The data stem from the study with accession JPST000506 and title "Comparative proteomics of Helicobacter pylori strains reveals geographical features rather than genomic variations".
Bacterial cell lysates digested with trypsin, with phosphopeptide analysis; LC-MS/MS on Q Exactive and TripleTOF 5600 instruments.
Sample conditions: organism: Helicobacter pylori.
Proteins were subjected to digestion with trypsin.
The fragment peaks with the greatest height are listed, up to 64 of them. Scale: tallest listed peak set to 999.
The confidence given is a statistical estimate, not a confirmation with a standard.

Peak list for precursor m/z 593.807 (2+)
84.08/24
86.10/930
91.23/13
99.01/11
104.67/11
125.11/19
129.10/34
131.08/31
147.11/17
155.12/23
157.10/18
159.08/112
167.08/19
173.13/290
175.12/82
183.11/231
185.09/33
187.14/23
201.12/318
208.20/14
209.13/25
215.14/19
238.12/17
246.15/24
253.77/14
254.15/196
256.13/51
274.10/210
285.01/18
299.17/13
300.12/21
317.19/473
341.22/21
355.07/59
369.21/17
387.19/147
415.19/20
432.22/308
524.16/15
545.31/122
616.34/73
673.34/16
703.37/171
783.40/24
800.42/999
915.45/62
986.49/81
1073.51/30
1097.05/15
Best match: LSADPSAIN[Deamidated]AAR (confident, 99%)
Theoretical neutral mass: 1185.5990 Da
Intensity explained: 92%
Bonds covered: 11 of 11
Explained peaks:
175.12	y1
246.15	y2
317.19	y3
432.22	y4
545.31	y5
616.34	y6
703.37	y7
800.42	y8
915.45	y9
986.49	y10
1073.51	y11
201.12	b2
387.19	b4
415.19	y4-NH3
783.40	y8-NH3
183.11	b2-H2O
254.15	b3-H2O
173.13	a2
131.08	internal-SA-CO
157.10	internal-PS-CO
159.08	internal-SA
167.08	internal-PS-H2O
185.09	internal-PS
238.12	internal-PSA-H2O
256.13	internal-PSA
274.10	internal-SAD
369.21	internal-PSAI
86.10	imm. L/I